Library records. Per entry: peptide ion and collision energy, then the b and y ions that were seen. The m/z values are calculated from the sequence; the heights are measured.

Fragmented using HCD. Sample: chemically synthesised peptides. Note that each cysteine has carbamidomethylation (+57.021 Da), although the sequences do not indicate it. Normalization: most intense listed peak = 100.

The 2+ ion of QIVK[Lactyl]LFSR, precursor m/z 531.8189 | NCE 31
175.119 [79] <y1>
242.150 [22] <b2>
262.151 [40] <y2>
271.171 [3] <b4++>
341.218 [8] <b3>
361.713 [15] <y5++>
409.219 [63] <y3>
411.248 [16] <y6++>
522.303 [100] <y4>
541.334 [3] <b4>
722.420 [83] <y5>
821.488 [99] <y6>
934.572 [20] <y7>

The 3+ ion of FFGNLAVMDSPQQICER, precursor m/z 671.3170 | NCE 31
175.119 [35] <y1>
232.600 [1] <y3++>
295.144 [26] <b2>
352.166 [4] <b3>
417.200 [8] <y6++>
464.192 [72] <y3>
465.727 [79] <y7++>
509.243 [19] <y8++>
577.276 [50] <y4>
579.293 [21] <b5>
632.276 [7] <y10++>
650.330 [19] <b6>
681.811 [1] <y11++>
705.335 [100] <y5>
749.398 [12] <b7>
833.393 [32] <y6>
859.403 [1] <y15++>
880.439 [4] <b8>
930.446 [58] <y7>
995.466 [2] <b9>
1017.478 [18] <y8>
1082.498 [2] <b10>
1132.505 [28] <y9>
1263.546 [18] <y10>
1307.609 [1] <b12>
1362.614 [4] <y11>
1433.651 [1] <y12>
1435.667 [2] <b13>

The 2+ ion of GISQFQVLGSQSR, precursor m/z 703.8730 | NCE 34
171.113 [22] <b2>
175.119 [100] <y1>
258.145 [42] <b3>
477.242 [10] <y4>
534.263 [12] <y5>
647.347 [12] <y6>
746.416 [11] <y7>
874.474 [11] <y8>
1021.543 [20] <y9>

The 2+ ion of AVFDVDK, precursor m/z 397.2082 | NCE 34
147.113 [100] <y1>
171.113 [18] <b2>
262.140 [42] <y2>
361.208 [23] <y3>
476.235 [15] <y4>
532.277 [2] <b5>
623.304 [28] <y5>
722.372 [2] <y6>

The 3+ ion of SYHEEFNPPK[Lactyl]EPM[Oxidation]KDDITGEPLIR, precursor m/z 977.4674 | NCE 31
175.119 [51] <y1>
251.103 [7] <b2>
259.106 [3] <b4++>
288.203 [3] <y2>
388.162 [59] <b3>
397.161 [2] <b6++>
401.287 [1] <y3>
498.340 [53] <y4>
502.709 [2] <b8++>
517.204 [40] <b4>
551.235 [1] <b9++>
627.382 [7] <y5>
628.846 [3] <y11++>
646.247 [40] <b5>
651.293 [1] <b10++>
684.404 [13] <y6>
702.364 [5] <y12++>
715.815 [4] <b11++>
750.890 [44] <y13++>
785.452 [25] <y7>
793.315 [30] <b6>
898.536 [20] <y8>
907.358 [67] <b7>
915.469 [9] <y15++>
959.420 [2] <b15++>
963.996 [11] <y16++>
1004.411 [2] <b8>
1012.522 [100] <y17++>
1016.933 [1] <b16++>
1069.544 [15] <y18++>
1101.464 [3] <b9>
1128.589 [25] <y10>
1143.078 [7] <y19++>
1152.510 [1] <b19++>
1207.599 [7] <y20++>
1217.031 [4] <b20++>
1256.684 [5] <y11>
1272.120 [10] <y21++>
1301.580 [1] <b10>
1403.720 [3] <y12>
1430.622 [5] <b11>
1500.773 [13] <y13>
1629.815 [1] <y14>
1917.832 [1] <b15>
1926.984 [1] <y16>

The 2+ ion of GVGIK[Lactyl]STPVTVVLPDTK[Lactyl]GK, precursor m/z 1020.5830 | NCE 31
147.113 [4] <y1>
157.097 [8] <b2>
204.134 [8] <y2>
214.119 [14] <b3>
327.203 [17] <b4>
404.250 [4] <y3>
505.298 [11] <y4>
527.319 [22] <b5>
556.322 [1] <b11++>
565.327 [1] <y10++>
614.351 [8] <b6>
620.325 [3] <y5>
663.387 [2] <y12++>
713.911 [1] <y13++>
715.398 [13] <b7>
717.378 [100] <y6>
812.451 [2] <b8>
830.462 [27] <y7>
857.485 [2] <y15++>
911.520 [2] <b9>
929.530 [25] <y8>
1012.567 [2] <b10>
1028.599 [6] <y9>
1111.636 [2] <b11>
1129.646 [16] <y10>
1210.704 [2] <b12>
1228.715 [3] <y11>
1323.788 [2] <b13>
1325.767 [92] <y12>
1420.841 [1] <b14>
1426.815 [11] <y13>
1513.847 [29] <y14>
1535.868 [1] <b15>
1636.916 [1] <b16>
1713.963 [5] <y15>
1827.047 [1] <y16>

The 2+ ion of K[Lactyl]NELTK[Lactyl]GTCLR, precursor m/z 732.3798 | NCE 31
175.119 [100] <y1>
288.203 [8] <y2>
315.166 [28] <b2>
444.209 [28] <b3>
557.293 [1] <b4>
588.782 [2] <b9++>
606.303 [4] <y5>
658.341 [1] <b5>

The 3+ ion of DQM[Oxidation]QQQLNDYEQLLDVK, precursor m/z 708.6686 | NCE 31
147.113 [100] <y1>
244.093 [22] <b2>
246.181 [30] <y2>
358.221 [2] <y6++>
361.208 [25] <y3>
391.128 [16] <b3>
474.292 [19] <y4>
519.187 [19] <b4>
587.376 [14] <y5>
647.245 [14] <b5>
675.351 [1] <y11++>
715.435 [13] <y6>
739.380 [1] <y12++>
775.304 [18] <b6>
844.477 [30] <y7>
888.388 [8] <b7>
1002.431 [1] <b8>
1007.541 [13] <y8>
1117.458 [5] <b9>
1122.568 [11] <y9>
1236.611 [18] <y10>
1349.695 [3] <y11>
1537.622 [1] <b12>
1650.706 [1] <b13>

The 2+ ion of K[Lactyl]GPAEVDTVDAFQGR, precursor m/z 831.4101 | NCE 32
175.119 [100] <y1>
232.140 [13] <y2>
355.198 [23] <b3>
360.199 [9] <y3>
426.235 [29] <b4>
507.267 [59] <y4>
554.275 [12] <y10++>
555.277 [23] <b5>
578.305 [28] <y5>
654.346 [2] <b6>
693.331 [25] <y6>
702.841 [7] <y13++>
792.400 [22] <y7>
893.448 [33] <y8>
969.489 [5] <b9>
1008.474 [47] <y9>
1107.543 [33] <y10>
1236.585 [10] <y11>
1404.675 [7] <y13>
1461.697 [6] <y14>

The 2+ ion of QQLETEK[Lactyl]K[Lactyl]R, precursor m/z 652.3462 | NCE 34
175.119 [55] <y1>
257.124 [24] <b2>
370.208 [7] <b3>
375.235 [19] <y2>
403.224 [2] <y5++>
524.288 [2] <y7++>
575.351 [34] <y3>
588.317 [5] <y8++>
704.394 [42] <y4>
805.441 [100] <y5>
934.484 [83] <y6>
1047.568 [90] <y7>
1129.573 [5] <b8>
1175.627 [3] <y8>

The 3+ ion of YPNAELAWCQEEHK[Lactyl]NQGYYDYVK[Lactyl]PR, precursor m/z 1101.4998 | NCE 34
175.119 [24] <y1>
261.123 [25] <b2>
272.172 [65] <y2>
375.166 [21] <b3>
446.203 [23] <b4>
472.288 [52] <y3>
571.356 [22] <y4>
575.246 [32] <b5>
688.330 [8] <b6>
734.420 [100] <y5>
759.367 [7] <b7>
849.446 [39] <y6>
906.439 [14] <y13++>
1012.510 [44] <y7>
1035.482 [10] <y15++>
1175.573 [25] <y8>
1232.595 [83] <y9>
1285.040 [7] <b20++>
1360.653 [35] <y10>
1474.696 [71] <y11>
1674.812 [36] <y12>
1811.871 [18] <y13>
1940.914 [11] <y14>

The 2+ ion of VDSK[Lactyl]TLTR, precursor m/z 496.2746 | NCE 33
175.119 [100] <y1>
215.103 [19] <b2>
276.167 [75] <y2>
302.135 [3] <b3>
345.711 [5] <y5++>
389.227 [3] <y6++>
389.251 [99] <y3>
490.298 [49] <y4>
690.414 [13] <y5>
777.446 [61] <y6>
892.473 [61] <y7>

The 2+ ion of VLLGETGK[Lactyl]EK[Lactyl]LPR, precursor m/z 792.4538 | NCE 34
175.119 [13] <y1>
213.160 [60] <b2>
272.172 [49] <y2>
326.244 [4] <b3>
383.265 [3] <b4>
385.256 [18] <y3>
457.769 [1] <y6++>
500.271 [1] <b9++>
512.308 [1] <b5>
536.803 [4] <y8++>
585.372 [21] <y4>
600.330 [1] <b10++>
613.356 [1] <b6>
686.378 [3] <y11++>
714.414 [32] <y5>
914.531 [14] <y6>
971.552 [61] <y7>
999.536 [2] <b9>
1072.600 [72] <y8>
1199.652 [1] <b10>
1201.642 [20] <y9>
1258.664 [100] <y10>
1371.748 [52] <y11>
1484.832 [3] <y12>

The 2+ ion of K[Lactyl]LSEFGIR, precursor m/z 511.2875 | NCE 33
175.119 [13] <y1>
288.203 [2] <y2>
311.171 [1] <y5++>
314.207 [8] <b2>
345.224 [6] <y3>
401.239 [5] <b3>
492.293 [15] <y4>
530.282 [1] <b4>
621.336 [8] <y5>
708.367 [100] <y6>
821.452 [29] <y7>